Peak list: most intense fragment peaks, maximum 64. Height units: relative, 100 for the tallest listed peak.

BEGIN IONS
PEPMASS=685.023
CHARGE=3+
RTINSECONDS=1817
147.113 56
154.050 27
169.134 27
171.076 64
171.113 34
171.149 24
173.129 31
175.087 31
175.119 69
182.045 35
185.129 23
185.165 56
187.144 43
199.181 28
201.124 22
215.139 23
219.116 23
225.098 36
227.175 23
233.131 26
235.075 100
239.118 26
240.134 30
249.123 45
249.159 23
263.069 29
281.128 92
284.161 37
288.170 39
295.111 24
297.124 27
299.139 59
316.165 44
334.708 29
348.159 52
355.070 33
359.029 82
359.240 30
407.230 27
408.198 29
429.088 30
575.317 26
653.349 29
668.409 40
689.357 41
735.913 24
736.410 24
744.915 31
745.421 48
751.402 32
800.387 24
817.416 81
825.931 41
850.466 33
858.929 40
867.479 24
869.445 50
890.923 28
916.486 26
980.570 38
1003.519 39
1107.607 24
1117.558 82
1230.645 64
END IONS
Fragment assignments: y1 +R 175.119 | y3 +AL 359.240 | y5 +SE 575.317 | y6 +N 689.357 | y7 +Q 817.416 | y8 +V 916.486 | y9 +S 1003.519 | y10 +N 1117.558 | y11 +L 1230.645 | y15^2+ 825.931 | y16^2+ +S 869.445 | b2 +IW[+15.9949] 316.165 | y7-NH3 800.387 | a2 288.170 | internal SPV 284.161
Peptide: IW[+15.9949]SPVSHLNSVQNSEALR
Match confidence: 75%
Measured neutral mass: 2052.047 Da

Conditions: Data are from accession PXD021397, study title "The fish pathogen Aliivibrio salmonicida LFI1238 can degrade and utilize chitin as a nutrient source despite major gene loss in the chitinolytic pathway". Material from Aliivibrio salmonicida LFI1238 was analysed. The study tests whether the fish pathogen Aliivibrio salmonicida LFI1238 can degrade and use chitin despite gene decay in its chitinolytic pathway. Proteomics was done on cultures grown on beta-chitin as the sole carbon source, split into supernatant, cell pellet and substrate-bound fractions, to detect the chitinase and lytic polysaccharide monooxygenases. Sample conditions: strain: LFI1238; medium: minimal medium with 1% beta-chitin as sole carbon source; time: mid-exponential phase. The protease used was trypsin. Measured on Q Exactive (HCD).